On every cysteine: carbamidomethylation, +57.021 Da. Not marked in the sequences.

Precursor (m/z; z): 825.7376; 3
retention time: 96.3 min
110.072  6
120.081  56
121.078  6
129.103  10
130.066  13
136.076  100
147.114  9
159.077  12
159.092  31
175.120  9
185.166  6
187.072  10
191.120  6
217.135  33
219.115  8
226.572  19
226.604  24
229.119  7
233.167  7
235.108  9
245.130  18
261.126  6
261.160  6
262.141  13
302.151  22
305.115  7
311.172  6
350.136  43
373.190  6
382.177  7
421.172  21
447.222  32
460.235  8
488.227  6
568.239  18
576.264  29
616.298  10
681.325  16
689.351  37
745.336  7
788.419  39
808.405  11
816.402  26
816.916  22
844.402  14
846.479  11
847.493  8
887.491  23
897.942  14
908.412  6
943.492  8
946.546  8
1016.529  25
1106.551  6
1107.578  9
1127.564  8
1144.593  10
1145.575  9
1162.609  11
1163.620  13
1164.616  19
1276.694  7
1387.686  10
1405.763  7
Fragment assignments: 120.081 (imm. F), 129.103 (y1-H2O+), 136.076 (imm. Y), 147.114 (y1+), 159.077 (a2+), 159.092 (imm. W), 187.072 (b2+), 191.120 (internal-AF-CO), 217.135 (internal-PF-CO), 219.115 (internal-AF), 229.119 (internal-EV), 233.167 (internal-FL-CO), 235.108 (internal-AY), 245.130 (internal-PF), 261.126 (internal-YP), 261.160 (internal-FL), 262.141 (y2+), 302.151 (internal-PFG), 350.136 (b3+), 382.177 (internal-YAF), 421.172 (b4+), 447.222 (y4+), 488.227 (internal-PFGW), 568.239 (b5+), 576.264 (y5+), 681.325 (b6+), 689.351 (y6+), 745.336 (internal-PFGWQE), 788.419 (y7+), 816.402 (y14++), 844.402 (b7+), 887.491 (y8+), 897.942 (y15++), 1016.529 (y9+), 1127.564 (y10-NH3+), 1144.593 (y10+), 1387.686 (y12+)
Top candidate: DAYAFLYPFGWQEVVIEGQDK (secure)
Formula: C118H163N25O34; Calculated mass: 2474.1794 Da; Precursor mass error: +4.7 ppm; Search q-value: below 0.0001; Protein's organism: Arabidopsis thaliana

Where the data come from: The specimen is from Arabidopsis thaliana. The sample: strain: Col-0; genotype: wild type; treatment: 15N metabolic labelling. The peptides come from proteins digested with trypsin. The mass spectrometer used was Orbitrap Exploris 240, with HCD as the fragmentation method.